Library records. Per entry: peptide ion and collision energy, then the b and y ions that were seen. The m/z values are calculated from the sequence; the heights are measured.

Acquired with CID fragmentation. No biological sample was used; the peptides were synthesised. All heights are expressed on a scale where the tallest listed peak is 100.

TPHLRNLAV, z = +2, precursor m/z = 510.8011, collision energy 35
189.123/1 [y2]
199.108/1 [b2]
302.207/1 [y3]
336.167/1 [b3]
343.221/1 [y6(2+)]
360.201/1 [b6(2+)]
411.751/100 [y7(2+)]
416.743/4 [b7(2+)]
449.251/1 [b4]
452.262/15 [b8(2+)]
460.277/2 [y8(2+)]
572.352/2 [y5]
605.352/1 [b5]
685.436/2 [y6]
719.395/1 [b6]
822.494/2 [y7]
832.479/1 [b7]
903.516/1 [b8]
919.547/1 [y8]

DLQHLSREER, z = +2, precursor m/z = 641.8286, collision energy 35
229.118/2 [b2]
304.162/14 [y2]
304.164/14 [b5(2+)]
357.177/2 [b3]
395.214/1 [y6(2+)]
425.730/2 [b7(2+)]
433.204/6 [y3]
463.744/10 [y7(2+)]
490.251/2 [b8(2+)]
494.236/4 [b4]
527.773/6 [y8(2+)]
554.773/6 [b9(2+)]
584.315/100 [y9(2+)]
589.305/7 [y4]
607.320/11 [b5]
676.337/4 [y5]
694.352/2 [b6]
789.421/2 [y6]
850.453/3 [b7]
926.480/2 [y7]
979.496/21 [b8]
1054.539/1 [y8]
1108.538/32 [b9]

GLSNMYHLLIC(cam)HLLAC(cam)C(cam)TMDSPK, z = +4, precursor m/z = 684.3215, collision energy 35
244.166/8 [y2]
258.145/2 [b3]
289.136/3 [y5(2+)]
331.198/10 [y3]
339.660/3 [y6(2+)]
372.188/1 [b4]
402.179/2 [b7(2+)]
419.675/11 [y7(2+)]
446.225/24 [y4]
458.721/1 [b8(2+)]
478.218/1 [y12(3+)]
499.691/21 [y8(2+)]
503.228/5 [b5]
515.263/6 [b9(2+)]
518.264/7 [b13(3+)]
531.561/2 [y13(3+)]
535.209/16 [y9(2+)]
555.958/5 [b14(3+)]
569.256/2 [y14(3+)]
577.265/52 [y5]
579.637/29 [b15(3+)]
591.751/3 [y10(2+)]
632.981/46 [b16(3+)]
644.645/8 [y16(3+)]
648.293/15 [y11(2+)]
651.820/10 [b11(2+)]
666.292/100 [b6]
678.313/28 [y6]
690.331/29 [y17(3+)]
720.350/21 [b12(2+)]
744.686/26 [y18(3+)]
763.687/6 [b19(3+)]
776.892/8 [b13(2+)]
796.838/13 [y13(2+)]
831.040/11 [b21(3+)]
833.434/58 [b14(2+)]
838.343/30 [y7]
853.380/19 [y14(2+)]
863.391/4 [b22(3+)]
868.952/92 [b15(2+)]
909.922/4 [y15(2+)]
916.435/10 [b8]
948.968/46 [b16(2+)]
966.464/2 [y16(2+)]
998.374/4 [y8]
1029.519/13 [b9]
1069.411/4 [y9]
1079.507/12 [b18(2+)]
1116.525/1 [y18(2+)]
1142.603/1 [b10]
1182.495/3 [y10]
1239.067/1 [y20(2+)]
1302.633/1 [b11]

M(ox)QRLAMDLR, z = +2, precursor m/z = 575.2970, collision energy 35
175.119/4 [y1]
273.147/1 [b4(2+)]
276.101/1 [b2]
288.203/100 [y2]
303.157/1 [y5(2+)]
308.665/1 [b5(2+)]
374.186/1 [b6(2+)]
403.230/1 [y3]
431.699/1 [b7(2+)]
437.750/1 [y7(2+)]
488.241/1 [b8(2+)]
501.779/1 [y8(2+)]
545.286/1 [b4]
605.308/1 [y5]
616.324/1 [b5]
718.392/1 [y6]
747.364/1 [b6]
862.391/100 [b7]
874.493/1 [y7]
975.475/2 [b8]
1002.551/1 [y8]

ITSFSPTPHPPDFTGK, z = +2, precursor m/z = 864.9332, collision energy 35
302.171/1 [b3]
305.182/2 [y3]
449.239/1 [b4]
452.250/14 [y4]
498.251/5 [y9(2+)]
533.272/1 [b10(2+)]
536.271/5 [b5]
548.775/1 [y10(2+)]
567.277/3 [y5]
597.301/9 [y11(2+)]
633.324/9 [b6]
639.312/1 [b12(2+)]
640.817/17 [y12(2+)]
664.330/7 [y6]
712.846/2 [b13(2+)]
714.351/11 [y13(2+)]
734.372/5 [b7]
757.867/43 [y14(2+)]
761.383/100 [y7]
763.370/2 [b14(2+)]
791.880/5 [b15(2+)]
808.391/22 [y15(2+)]
831.425/1 [b8]
898.442/3 [y8]
968.484/61 [b9]
995.495/36 [y9]
1065.536/8 [b10]
1096.542/7 [y10]
1162.589/1 [b11]
1193.595/81 [y11]
1277.616/27 [b12]
1280.627/28 [y12]
1424.684/4 [b13]
1427.695/3 [y13]
1514.727/6 [y14]
1525.732/3 [b14]
1582.754/3 [b15]
1615.775/1 [y15]

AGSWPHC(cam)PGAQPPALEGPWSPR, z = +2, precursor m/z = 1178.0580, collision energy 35
359.204/1 [y3]
402.177/1 [b4]
499.230/1 [b5]
545.283/1 [y4]
575.248/1 [b11(2+)]
603.817/1 [y11(2+)]
636.289/7 [b6]
642.336/5 [y5]
667.846/1 [y12(2+)]
672.301/1 [b13(2+)]
699.357/28 [y6]
703.365/1 [y13(2+)]
764.362/2 [b15(2+)]
780.402/3 [y15(2+)]
796.320/29 [b7]
828.400/9 [y7]
828.883/9 [b16(2+)]
857.394/2 [b17(2+)]
860.417/5 [y16(2+)]
893.372/1 [b8]
928.947/9 [y17(2+)]
941.484/6 [y8]
950.394/5 [b9]
977.473/54 [y18(2+)]
998.960/2 [b19(2+)]
1012.521/3 [y9]
1021.431/13 [b10]
1042.476/1 [b20(2+)]
1109.574/9 [y10]
1114.029/7 [y20(2+)]
1142.539/12 [y21(2+)]
1149.489/57 [b11]
1206.627/100 [y11]
1246.542/4 [b12]
1334.685/13 [y12]
1343.595/2 [b13]
1405.722/5 [y13]
1414.632/4 [b14]
1462.744/3 [y14]
1527.716/6 [b15]
1559.797/95 [y15]
1656.759/14 [b16]
1713.780/2 [b17]
1719.827/14 [y16]
1810.833/1 [b18]
1856.886/2 [y17]
1953.939/2 [y18]
1996.912/1 [b19]

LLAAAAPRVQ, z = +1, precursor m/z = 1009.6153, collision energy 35
298.213/1 [b3]
369.250/2 [b4]
402.246/1 [y3]
440.287/6 [b5]
499.299/21 [y4]
511.324/10 [b6]
570.336/9 [y5]
608.377/1 [b7]
641.373/9 [y6]
712.410/8 [y7]
764.478/100 [b8]
783.447/8 [y8]
863.546/74 [b9]
896.531/2 [y9]

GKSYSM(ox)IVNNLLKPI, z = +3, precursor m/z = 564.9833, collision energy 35
179.128/1 [y3(2+)]
186.124/3 [b2]
229.155/62 [y2]
262.129/1 [b5(2+)]
273.156/1 [b3]
292.213/1 [y5(2+)]
349.234/2 [y6(2+)]
357.250/30 [y3]
392.189/4 [b7(2+)]
406.255/11 [y7(2+)]
436.219/2 [b4]
441.723/15 [b8(2+)]
470.334/70 [y4]
498.745/13 [b9(2+)]
512.332/5 [y9(2+)]
523.251/2 [b5]
555.766/21 [b10(2+)]
583.418/14 [y5]
585.849/1 [y10(2+)]
612.308/48 [b11(2+)]
629.365/2 [y11(2+)]
668.850/66 [b12(2+)]
670.286/12 [b6]
697.461/21 [y6]
732.898/100 [b13(2+)]
754.413/2 [y13(2+)]
781.424/16 [b14(2+)]
783.371/11 [b7]
811.504/27 [y7]
818.461/1 [y14(2+)]
882.439/12 [b8]
910.572/3 [y8]
996.482/3 [b9]
1023.656/1 [y9]
1110.525/1 [b10]
1223.609/2 [b11]
1336.693/15 [b12]

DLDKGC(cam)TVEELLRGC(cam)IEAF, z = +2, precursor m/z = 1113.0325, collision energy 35
344.145/1 [b3]
366.166/1 [y3]
472.240/4 [b4]
479.250/2 [y4]
529.262/6 [b5]
539.789/1 [y9(2+)]
574.250/3 [b10(2+)]
604.311/1 [y10(2+)]
639.281/2 [y5]
687.334/4 [b12(2+)]
689.292/14 [b6]
696.302/4 [y6]
718.366/3 [y12(2+)]
765.385/6 [b13(2+)]
768.890/3 [y13(2+)]
790.340/9 [b7]
852.403/47 [y7]
873.911/18 [b15(2+)]
877.416/3 [y15(2+)]
889.408/14 [b8]
930.453/40 [b16(2+)]
941.464/92 [y16(2+)]
965.487/42 [y8]
994.974/74 [b17(2+)]
998.977/32 [y17(2+)]
1018.451/14 [b9]
1030.493/100 [b18(2+)]
1055.519/51 [y18(2+)]
1078.571/35 [y9]
1147.494/7 [b10]
1207.614/35 [y10]
1260.578/12 [b11]
1336.657/50 [y11]
1373.662/15 [b12]
1435.725/19 [y12]
1529.763/29 [b13]
1536.773/20 [y13]
1586.784/5 [b14]
1696.803/9 [y14]
1746.815/2 [b15]
1753.825/43 [y15]
1859.899/2 [b16]
1881.920/1 [y16]
1988.942/1 [b17]
1996.947/1 [y17]

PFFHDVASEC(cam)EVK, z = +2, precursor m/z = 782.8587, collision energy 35
245.128/13 [b2]
246.181/9 [y2]
372.179/1 [b6(2+)]
375.224/11 [y3]
376.168/12 [y6(2+)]
392.197/17 [b3]
451.214/4 [b8(2+)]
461.221/5 [y8(2+)]
529.256/20 [b4]
535.254/30 [y4]
587.264/52 [y10(2+)]
644.283/73 [b5]
660.272/33 [b11(2+)]
660.798/97 [y11(2+)]
664.297/21 [y5]
709.806/21 [b12(2+)]
734.332/52 [y12(2+)]
743.351/49 [b6]
751.329/100 [y6]
814.388/28 [b7]
822.366/90 [y7]
901.420/9 [b8]
921.435/61 [y8]
1030.463/21 [b9]
1036.462/90 [y9]
1173.521/60 [y10]
1190.494/9 [b10]
1319.536/27 [b11]
1320.589/45 [y11]
1418.604/14 [b12]

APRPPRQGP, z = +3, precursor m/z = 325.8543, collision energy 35
116.071/1 [y1]
169.097/1 [b2]
173.092/1 [y2]
277.656/8 [y5(2+)]
326.182/8 [y6(2+)]
338.206/2 [b6(2+)]
402.235/3 [b7(2+)]
404.233/15 [y7(2+)]
422.251/1 [b4]
430.746/5 [b8(2+)]
452.759/100 [y8(2+)]
457.252/1 [y4]
554.305/1 [y5]
651.357/1 [y6]